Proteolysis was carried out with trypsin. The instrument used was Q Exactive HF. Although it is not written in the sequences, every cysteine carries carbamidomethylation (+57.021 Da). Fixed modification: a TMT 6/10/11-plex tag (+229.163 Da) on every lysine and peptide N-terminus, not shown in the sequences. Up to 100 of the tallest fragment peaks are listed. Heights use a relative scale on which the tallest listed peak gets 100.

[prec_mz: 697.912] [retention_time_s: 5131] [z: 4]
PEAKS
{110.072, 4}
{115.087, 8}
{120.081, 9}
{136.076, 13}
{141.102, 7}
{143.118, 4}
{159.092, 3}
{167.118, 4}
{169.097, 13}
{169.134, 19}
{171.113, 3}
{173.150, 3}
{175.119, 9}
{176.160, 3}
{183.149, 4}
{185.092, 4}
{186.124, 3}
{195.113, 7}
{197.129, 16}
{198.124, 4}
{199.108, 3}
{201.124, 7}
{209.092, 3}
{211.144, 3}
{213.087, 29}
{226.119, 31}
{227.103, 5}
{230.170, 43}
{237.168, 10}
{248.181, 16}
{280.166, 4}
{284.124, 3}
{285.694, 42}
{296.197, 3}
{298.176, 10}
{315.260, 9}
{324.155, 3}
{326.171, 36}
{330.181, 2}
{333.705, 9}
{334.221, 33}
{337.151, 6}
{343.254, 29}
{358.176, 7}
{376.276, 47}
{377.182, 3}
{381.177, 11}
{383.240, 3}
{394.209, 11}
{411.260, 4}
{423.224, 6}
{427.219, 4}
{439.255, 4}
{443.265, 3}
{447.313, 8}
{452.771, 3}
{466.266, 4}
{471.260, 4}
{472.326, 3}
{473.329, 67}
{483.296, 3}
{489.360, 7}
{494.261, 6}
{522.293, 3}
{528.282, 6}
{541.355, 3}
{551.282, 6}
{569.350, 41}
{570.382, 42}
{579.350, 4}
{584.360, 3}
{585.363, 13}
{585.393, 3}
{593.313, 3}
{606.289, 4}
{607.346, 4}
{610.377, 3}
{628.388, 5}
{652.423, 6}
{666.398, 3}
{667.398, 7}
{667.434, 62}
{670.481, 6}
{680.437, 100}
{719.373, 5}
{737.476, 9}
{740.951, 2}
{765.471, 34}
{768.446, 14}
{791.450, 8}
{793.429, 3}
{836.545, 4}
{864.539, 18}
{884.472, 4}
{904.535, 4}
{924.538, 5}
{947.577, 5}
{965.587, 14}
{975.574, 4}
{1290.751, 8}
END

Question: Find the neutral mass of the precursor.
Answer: (m/z − 1.00728) × 4 = 2787.619 Da.

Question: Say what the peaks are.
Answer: 376.276 [y1], 473.329 [y2], 237.168 [y2^2+], 570.382 [y3], 285.694 [y3^2+], 667.434 [y4], 334.221 [y4^2+], 343.254 [b1], 569.350 [b3], 666.398 [b4], 765.471 [b5], 864.539 [b6], 965.587 [b7], 1290.751 [b10], 628.388 [y10-18^2+], 947.577 [b7-18], 315.260 [a1], 541.355 [a3], 737.476 [a5], 836.545 [a6], 141.102 [int. PA-28], 167.118 [int. PP-28], 169.097 [int. PA], 169.134 [int. PV-28], 171.113 [int. TP-28], 183.149 [int. LP-28], 185.092 [int. PD-28], 195.113 [int. PP], 197.129 [int. PV], 198.124 [int. PQ-28], 199.108 [int. TP], 201.124 [int. VT], 209.092 [int. PE-18], 211.144 [int. LP], 213.087 [int. PD], 226.119 [int. PQ], 227.103 [int. PE], 280.166 [int. VTP-18], 284.124 [int. APD], 296.197 [int. PVV], 298.176 [int. VTP], 324.155 [int. PEP], 326.171 [int. EPV], 381.177 [int. PAPD], 394.209 [int. PQPA], 423.224 [int. PEPV], 427.219 [int. TPVE], 439.255 [int. PDLL], 494.261 [int. PAPDL], 522.293 [int. PEPVV], 551.282 [int. PVEPQ], 606.289 [int. PQPAPD], 607.346 [int. PAPDLL], 230.170 [tag ion]

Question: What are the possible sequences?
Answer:
1) LPEPVVTPVEPQPAPDLLPPPK (confidence 0.99)

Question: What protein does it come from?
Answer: Uncharacterized protein (SEA0010, Q935Y6), residues 100 to 121; it is shared, with other genes numbering 1.

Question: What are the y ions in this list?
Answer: y1, y2, y3 and y4.